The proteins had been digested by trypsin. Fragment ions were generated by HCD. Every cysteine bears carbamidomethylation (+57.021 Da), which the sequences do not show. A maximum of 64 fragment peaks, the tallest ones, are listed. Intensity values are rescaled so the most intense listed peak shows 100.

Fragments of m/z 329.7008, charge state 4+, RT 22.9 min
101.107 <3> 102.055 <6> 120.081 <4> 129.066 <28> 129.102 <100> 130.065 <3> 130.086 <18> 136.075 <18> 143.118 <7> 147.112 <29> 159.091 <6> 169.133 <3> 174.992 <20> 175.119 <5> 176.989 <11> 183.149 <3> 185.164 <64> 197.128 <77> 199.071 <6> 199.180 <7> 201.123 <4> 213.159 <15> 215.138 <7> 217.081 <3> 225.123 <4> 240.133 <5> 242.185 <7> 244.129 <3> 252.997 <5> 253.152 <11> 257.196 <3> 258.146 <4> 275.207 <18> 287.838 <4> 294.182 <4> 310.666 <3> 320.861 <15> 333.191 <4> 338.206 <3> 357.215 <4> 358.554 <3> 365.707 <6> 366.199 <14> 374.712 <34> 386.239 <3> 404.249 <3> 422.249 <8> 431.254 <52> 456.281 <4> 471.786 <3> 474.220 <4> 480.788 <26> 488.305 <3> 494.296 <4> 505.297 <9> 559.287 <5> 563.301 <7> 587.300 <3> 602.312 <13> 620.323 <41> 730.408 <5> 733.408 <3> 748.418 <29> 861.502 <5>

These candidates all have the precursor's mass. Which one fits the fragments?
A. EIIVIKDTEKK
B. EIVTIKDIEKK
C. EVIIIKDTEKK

Selected: A, EIIVIKDTEKK.

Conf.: 99%
Interpreted peaks: 147.112 -> y1 | 275.207 -> y2 | 404.249 -> y3 | 505.297 -> y4 | 253.152 -> y4²⁺ | 620.323 -> y5 | 310.666 -> y5²⁺ | 748.418 -> y6 | 374.712 -> y6²⁺ | 861.502 -> y7 | 431.254 -> y7²⁺ | 287.838 -> y7³⁺ | 480.788 -> y8²⁺ | 320.861 -> y8³⁺ | 358.554 -> y9³⁺ | 129.102 -> y1-H2O | 130.086 -> y1-NH3 | 257.196 -> y2-H2O | 386.239 -> y3-H2O | 602.312 -> y5-H2O | 730.408 -> y6-H2O | 365.707 -> y6-H2O²⁺ | 366.199 -> y6-NH3²⁺ | 422.249 -> y7-H2O²⁺ | 471.786 -> y8-H2O²⁺ | 225.123 -> b2-H2O | 338.206 -> b3-H2O | 102.055 -> a1 | 215.138 -> a2 | 185.164 -> int. IV-CO | 199.071 -> int. DT-H2O | 213.159 -> int. IV | 217.081 -> int. DT | 240.133 -> int. EK-H2O | 242.185 -> int. IK | 244.129 -> int. KD | 258.146 -> int. EK | 456.281 -> int. VIKD | 474.220 -> int. KDTE | 101.107 -> imm(K)